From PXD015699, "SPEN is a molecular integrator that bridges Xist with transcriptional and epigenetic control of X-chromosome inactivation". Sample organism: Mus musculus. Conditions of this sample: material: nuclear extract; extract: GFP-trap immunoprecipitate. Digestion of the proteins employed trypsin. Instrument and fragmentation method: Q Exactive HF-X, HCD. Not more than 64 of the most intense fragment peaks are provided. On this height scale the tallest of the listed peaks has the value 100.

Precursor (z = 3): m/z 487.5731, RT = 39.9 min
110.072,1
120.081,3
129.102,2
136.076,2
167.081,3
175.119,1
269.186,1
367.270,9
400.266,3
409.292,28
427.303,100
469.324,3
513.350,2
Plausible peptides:
- QMDDEDTLLPRK | weak
Neutral mass: 1459.697 Da
Matched peaks: y1-H2O = 129.102; y3 = 400.266; y4 = 513.350